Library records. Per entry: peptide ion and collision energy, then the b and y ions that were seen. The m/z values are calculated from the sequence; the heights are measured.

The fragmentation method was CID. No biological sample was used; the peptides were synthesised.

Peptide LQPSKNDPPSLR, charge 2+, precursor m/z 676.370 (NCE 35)
(242.150 20) (b2)
(555.799 390) (y10^2+)
(569.341 1000) (y5)
(668.373 60) (b6)
(783.400 680) (b7)
(798.410 20) (y7)
(1110.590 140) (y10)

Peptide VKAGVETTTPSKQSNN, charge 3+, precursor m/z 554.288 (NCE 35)
(228.171 30) (b2)
(334.136 10) (y3)
(343.198 10) (b7^2+)
(356.229 70) (b4)
(387.691 1000) (y7^2+)
(393.721 30) (b8^2+)
(438.215 140) (y8^2+)
(444.245 390) (b9^2+)
(455.298 30) (b5)
(462.194 20) (y4)
(488.738 30) (y9^2+)
(492.772 40) (b10^2+)
(536.288 400) (b11^2+)
(539.262 100) (y10^2+)
(584.340 30) (b6)
(590.289 20) (y5)
(600.335 60) (b12^2+)
(603.784 20) (y11^2+)
(653.318 10) (y12^2+)
(664.364 90) (b13^2+)
(677.321 50) (y6)
(681.828 20) (y13^2+)
(685.388 60) (b7)
(707.880 80) (b14^2+)
(717.347 30) (y14^2+)
(764.902 260) (b15^2+)
(774.374 750) (y7)
(786.436 90) (b8)
(875.422 30) (y8)
(887.483 480) (b9)

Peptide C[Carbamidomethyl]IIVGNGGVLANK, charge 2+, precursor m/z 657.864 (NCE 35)
(261.156 90) (y2)
(274.122 360) (b2)
(332.193 120) (y3)
(387.206 470) (b3)
(415.230 20) (y9^2+)
(445.277 180) (y4)
(464.764 20) (y10^2+)
(486.274 250) (b4)
(521.306 50) (y11^2+)
(543.296 70) (b5)
(544.345 50) (y5)
(577.848 10) (y12^2+)
(601.367 100) (y6)
(714.360 10) (b7)
(772.431 140) (y8)
(829.453 1000) (y9)
(870.450 70) (b9)
(928.521 740) (y10)
(983.534 80) (b10)
(1041.605 620) (y11)
(1054.571 80) (b11)
(1168.614 40) (b12)

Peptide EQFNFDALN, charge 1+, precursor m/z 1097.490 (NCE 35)
(519.220 10) (b4)
(666.288 100) (b5)
(693.320 30) (y6)
(781.315 80) (b6)
(840.389 60) (y7)
(852.352 200) (b7)
(965.436 1000) (b8)

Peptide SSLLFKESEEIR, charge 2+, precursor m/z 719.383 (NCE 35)
(288.155 440) (b3)
(401.239 130) (b4)
(417.246 180) (y3)
(445.733 40) (y7^2+)
(446.742 30) (b8^2+)
(519.267 140) (y8^2+)
(546.288 80) (y4)
(548.308 110) (b5)
(575.809 300) (y9^2+)
(632.327 320) (b11^2+)
(633.320 510) (y5)
(675.867 130) (y11^2+)
(676.403 120) (b6)
(762.363 830) (y6)
(805.445 180) (b7)
(890.458 950) (y7)
(892.477 60) (b8)
(1021.520 100) (b9)
(1037.526 1000) (y8)
(1150.563 400) (b10)
(1263.647 80) (b11)

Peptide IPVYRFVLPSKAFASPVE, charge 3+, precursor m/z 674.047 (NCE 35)
(247.129 10) (y2)
(344.182 80) (y3)
(388.726 10) (b6^2+)
(424.729 40) (y8^2+)
(431.214 50) (y4)
(438.261 90) (b7^2+)
(494.803 150) (b8^2+)
(502.251 20) (y5)
(516.772 110) (y10^2+)
(543.329 20) (b9^2+)
(573.314 30) (y11^2+)
(622.848 30) (y12^2+)
(629.377 40) (b5)
(649.319 60) (y6)
(650.892 20) (b11^2+)
(686.411 20) (b12^2+)
(720.356 10) (y7)
(759.945 60) (b13^2+)
(774.433 20) (y14^2+)
(776.445 20) (b6)
(795.464 130) (b14^2+)
(838.980 420) (b15^2+)
(848.451 20) (y8)
(855.964 70) (y15^2+)
(875.514 180) (b7)
(887.506 50) (b16^2+)
(905.499 210) (y16^2+)
(935.483 30) (y9)
(937.040 1000) (b17^2+)
(954.025 140) (y17^2+)
(988.598 260) (b8)
(1032.536 150) (y10)
(1145.620 20) (y11)

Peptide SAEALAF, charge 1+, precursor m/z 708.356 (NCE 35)
(288.119 20) (b3)
(350.207 10) (y3)
(359.156 80) (b4)
(421.245 10) (y4)
(472.240 390) (b5)
(543.277 1000) (b6)
(550.287 20) (y5)

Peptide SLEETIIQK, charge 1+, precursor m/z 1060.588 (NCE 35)
(330.166 83) (b3)
(388.255 778) (y3)
(459.209 278) (b4)
(501.340 306) (y4)
(560.256 472) (b5)
(602.387 694) (y5)
(673.340 1000) (b6)
(731.430 528) (y6)
(786.424 639) (b7)
(860.472 361) (y7)
(914.483 222) (b8)

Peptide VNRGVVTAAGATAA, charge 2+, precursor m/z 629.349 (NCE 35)
(262.140 116) (y3)
(370.220 70) (b3)
(390.198 93) (y5)
(427.241 47) (b4)
(461.235 186) (y6)
(463.264 47) (b10^2+)
(498.783 302) (b11^2+)
(522.793 93) (y12^2+)
(526.310 791) (b5)
(532.273 140) (y7)
(549.307 1000) (b12^2+)
(584.825 977) (b13^2+)
(726.426 186) (b7)
(732.389 163) (y9)
(797.463 302) (b8)
(868.500 465) (b9)
(925.521 93) (b10)
(996.559 465) (b11)
(1097.606 93) (b12)